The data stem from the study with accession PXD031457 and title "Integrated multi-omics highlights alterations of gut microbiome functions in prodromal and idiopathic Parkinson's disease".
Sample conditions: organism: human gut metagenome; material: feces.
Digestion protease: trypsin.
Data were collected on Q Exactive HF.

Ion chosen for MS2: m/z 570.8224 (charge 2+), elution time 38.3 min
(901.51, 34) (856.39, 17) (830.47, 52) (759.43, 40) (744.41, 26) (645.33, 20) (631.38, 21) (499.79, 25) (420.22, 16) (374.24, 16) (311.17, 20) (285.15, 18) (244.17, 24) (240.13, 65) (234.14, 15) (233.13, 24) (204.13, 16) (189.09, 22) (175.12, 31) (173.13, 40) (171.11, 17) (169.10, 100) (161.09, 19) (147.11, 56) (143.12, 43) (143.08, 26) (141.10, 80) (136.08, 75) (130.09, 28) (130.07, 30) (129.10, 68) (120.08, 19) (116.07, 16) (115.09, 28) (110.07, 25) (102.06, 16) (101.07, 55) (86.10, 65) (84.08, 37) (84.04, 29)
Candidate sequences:
1. GIQDVEVRPK (90%)
Mods: none; Formula: C49H85N15O16; Calculated mass: 1139.6299 Da; Intensity explained: 32%; Bonds covered: 3 of 9; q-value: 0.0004; Precursor neutral mass: 1139.630 Da; Residues whose order the peaks leave open: G1-I2, Q3-R8
Fragment matches:
| m/z | ion |
|---|---|
| 129.10 | y1-H2O |
| 86.10 | Imm-L/I |
| 147.11 | y1 |
| 101.07 | Imm-Q |
| 143.12 | a2 |
| 84.08 | Imm-K-NH3 |
| 84.04 | Imm-E-H2O |
| 130.09 | y1-NH3 |
| 244.17 | y2 |
| 171.11 | b2 |
| 102.06 | Imm-E |